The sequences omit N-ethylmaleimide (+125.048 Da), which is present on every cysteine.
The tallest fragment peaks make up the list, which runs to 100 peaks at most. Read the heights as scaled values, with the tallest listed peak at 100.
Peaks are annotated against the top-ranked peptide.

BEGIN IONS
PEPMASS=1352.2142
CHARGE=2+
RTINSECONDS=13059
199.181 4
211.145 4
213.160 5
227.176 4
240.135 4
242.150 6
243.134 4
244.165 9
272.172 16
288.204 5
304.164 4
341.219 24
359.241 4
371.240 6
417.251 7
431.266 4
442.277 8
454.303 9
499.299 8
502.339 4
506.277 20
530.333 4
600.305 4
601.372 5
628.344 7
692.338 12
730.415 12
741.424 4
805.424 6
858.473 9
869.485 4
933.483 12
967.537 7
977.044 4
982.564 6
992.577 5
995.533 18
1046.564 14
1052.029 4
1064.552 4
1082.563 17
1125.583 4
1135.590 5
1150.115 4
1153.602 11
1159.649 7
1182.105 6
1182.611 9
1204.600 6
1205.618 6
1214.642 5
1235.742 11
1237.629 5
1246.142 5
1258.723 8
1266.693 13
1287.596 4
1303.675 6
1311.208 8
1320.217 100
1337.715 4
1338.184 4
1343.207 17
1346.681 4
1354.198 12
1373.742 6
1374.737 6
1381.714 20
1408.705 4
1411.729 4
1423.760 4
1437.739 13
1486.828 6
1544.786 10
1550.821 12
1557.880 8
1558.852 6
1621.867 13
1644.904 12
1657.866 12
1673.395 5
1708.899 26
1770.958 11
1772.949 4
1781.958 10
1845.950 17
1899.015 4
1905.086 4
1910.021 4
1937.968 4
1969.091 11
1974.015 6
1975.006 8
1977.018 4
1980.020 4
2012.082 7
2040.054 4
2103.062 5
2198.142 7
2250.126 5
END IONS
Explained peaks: 199.181 internal II-CO; 213.160 b2; 227.176 internal II; 242.150 internal IQ; 288.204 y2; 341.219 b3; 359.241 y3; 442.277 y4-CH4SO; 454.303 b4; 506.277 y4; 601.372 b5; 628.344 y6-CH4SO; 692.338 y6; 730.415 b6; 741.424 y7-CH4SO; 805.424 y7; 858.473 b7; 869.485 y8-CH4SO; 933.483 y8; 967.537 a8; 982.564 y9-CH4SO; 995.533 b8; 1046.564 y9; 1052.029 y18(2+); 1064.552 b9-H2O; 1082.563 b9; 1135.590 b10-H2O; 1150.115 y20-CH4SO(2+); 1153.602 b10; 1159.649 y10; 1182.105 y20(2+); 1182.611 y20(2+) isotope; 1237.629 y21-NH3(2+); 1246.142 y21(2+); 1258.723 y11-CH4SO; 1266.693 b11; 1320.217 precursor-CH4SO(2+); 1343.207 precursor-H2O(2+); 1373.742 y12-CH4SO; 1374.737 y12-CH4SO isotope; 1381.714 b12; 1437.739 y12; 1486.828 y13-CH4SO; 1544.786 b13; 1550.821 y13; 1621.867 y14; 1644.904 y15-CH4SO; 1657.866 b14; 1708.899 y15; 1770.958 b15; 1781.958 y16-CH4SO; 1845.950 y16; 1899.015 b16; 1910.021 y17-CH4SO; 1974.015 y17; 1975.006 y17 isotope; 2012.082 b17; 2103.062 y18; 2198.142 b19; 2250.126 y19
Call: VIQLFEQHSALDYIIQLADM[Oxidation]AIR (confidence 99%)
Modifications: oxidation on M20
Formula: C122H195N31O36S
Calculated monoisotopic mass: 2702.4102 Da
Backbone bonds with an ion: 19 of 22
Protein: Nuclear pore complex protein Nup160 homolog (Nup160, Q9VKJ3)
Location: 935-957
Order taken from the database: V1-I2, A18-D19, I22-R23

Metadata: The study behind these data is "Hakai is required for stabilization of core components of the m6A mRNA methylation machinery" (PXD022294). Sample organism: Drosophila melanogaster. Sample details: strain: S2R+; material: cells; genotype: control knockdown (lacZ dsRNA). The digesting enzyme was trypsin. Acquired on Q Exactive Plus with HCD.